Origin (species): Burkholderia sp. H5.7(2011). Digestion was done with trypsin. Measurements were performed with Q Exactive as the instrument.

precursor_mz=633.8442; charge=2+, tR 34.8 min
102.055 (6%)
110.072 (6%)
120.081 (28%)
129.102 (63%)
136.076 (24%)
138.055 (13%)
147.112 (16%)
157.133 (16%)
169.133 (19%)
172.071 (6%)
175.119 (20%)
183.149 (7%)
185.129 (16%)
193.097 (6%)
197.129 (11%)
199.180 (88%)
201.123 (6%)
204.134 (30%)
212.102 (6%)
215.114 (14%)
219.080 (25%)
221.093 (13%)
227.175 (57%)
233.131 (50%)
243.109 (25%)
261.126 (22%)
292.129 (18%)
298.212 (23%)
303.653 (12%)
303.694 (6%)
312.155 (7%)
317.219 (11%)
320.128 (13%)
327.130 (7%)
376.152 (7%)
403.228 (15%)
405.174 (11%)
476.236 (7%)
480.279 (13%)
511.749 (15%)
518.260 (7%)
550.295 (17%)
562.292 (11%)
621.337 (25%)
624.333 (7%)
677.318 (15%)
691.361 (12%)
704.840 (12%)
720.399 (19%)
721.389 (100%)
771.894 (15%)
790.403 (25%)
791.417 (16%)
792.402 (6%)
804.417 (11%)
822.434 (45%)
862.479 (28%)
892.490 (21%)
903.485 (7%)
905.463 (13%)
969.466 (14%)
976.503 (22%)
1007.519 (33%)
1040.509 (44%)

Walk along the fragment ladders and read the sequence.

With a charge of 2+, the precursor at m/z 633.8442 amounts to 1265.674 Da as a neutral molecule.

Beginning at water plus a proton (19.018), read the y ions from the C-terminus:
y1 147.112: +128.094 = K
y2 204.134: +57.022 = G
y? 624.333: +420.199 = residues left unassigned
y? 721.389: +97.056 = P
y? 822.434: +101.045 = T
y? 969.466: +147.032 = M(+15.99)
y? 1040.509: +71.043 = A
The whole peptide (MH+) lies 226.17 above the last y ion, matching tentatively L/I + L/I

With a proton (1.007) as the starting point, the b ladder from the N-terminus reads:
b2 227.175: +226.168 = tentatively L/I + L/I
b3 298.212: +71.037 = A

That gives <226.168>AM(ox)TP<420.199>GK; these steps do not settle the rest.

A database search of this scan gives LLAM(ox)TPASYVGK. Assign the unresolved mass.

226.168: LL, 226.168 by calculation
420.199: ASYV, 420.201 by calculation
Peptide mass: 1265.669 Da (calculated).

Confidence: firm, 99%
Fragment ions: 129.102: y1-H2O+, 136.076: Y immonium, 147.112: y1+, 199.180: a2+, 204.134: y2+, 227.175: b2+, 298.212: b3+, 320.128: internal AM(ox)T, 476.236: y9-H2O++, 511.749: y10-H2O++, 518.260: internal PASYV, 624.333: y6+, 721.389: y7+, 804.417: y8-H2O+, 822.434: y8+, 969.466: y9+, 976.503: y10-CH4SO+, 1040.509: y10+
Probable second peptide in the scan: M(ox)LDTAVAFANAK (2+), giving 261.126: b2+, 376.152: b3+, 403.228: y4+, 550.295: y5+, 621.337: y6+, 720.399: y7+, 892.490: y9+, 1007.519: y10+